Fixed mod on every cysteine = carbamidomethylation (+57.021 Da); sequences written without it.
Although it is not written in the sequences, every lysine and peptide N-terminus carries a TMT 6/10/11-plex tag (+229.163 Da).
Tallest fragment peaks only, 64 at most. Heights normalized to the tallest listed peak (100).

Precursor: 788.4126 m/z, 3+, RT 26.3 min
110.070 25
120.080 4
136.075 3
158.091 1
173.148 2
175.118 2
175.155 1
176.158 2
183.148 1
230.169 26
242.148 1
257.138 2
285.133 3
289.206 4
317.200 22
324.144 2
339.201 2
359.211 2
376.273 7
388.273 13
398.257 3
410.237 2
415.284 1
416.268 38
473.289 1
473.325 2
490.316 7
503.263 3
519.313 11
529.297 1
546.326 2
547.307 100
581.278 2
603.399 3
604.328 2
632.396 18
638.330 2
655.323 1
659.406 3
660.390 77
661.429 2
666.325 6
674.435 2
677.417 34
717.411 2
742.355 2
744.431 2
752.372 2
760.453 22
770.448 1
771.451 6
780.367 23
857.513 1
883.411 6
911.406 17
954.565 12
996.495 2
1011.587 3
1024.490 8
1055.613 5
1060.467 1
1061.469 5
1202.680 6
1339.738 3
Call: ESGYNMIHFTPLQALGLSR, 99%
Elemental formula: C103[13C]4H168N27[15N]O30S
Theoretical neutral mass: 2362.2306 Da
Share of listed intensity explained: 29%
Cleavages seen: 12 of 18
Observed mass: 2362.216 Da
Order not shown by the fragments: S2-G3, Q13-S18
Ion assignments:
ion	m/z
imm H	110.070
imm F	120.080
imm Y	136.075
y1-NH3	158.091
y1	175.118
intact tag	230.169
int ALG	242.148
int PLQ	339.201
b1	359.211
int PLQA	410.237
b3	503.263
b8++	581.278
a4	638.330
b4	666.325
y7	744.431
a5	752.372
b5	780.367
y8	857.513
a6	883.411
b6	911.406
y9	954.565
a7	996.495
b7	1024.490
y10	1055.613
y11	1202.680
y12	1339.738

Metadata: The digestion used trypsin. These are HCD spectra.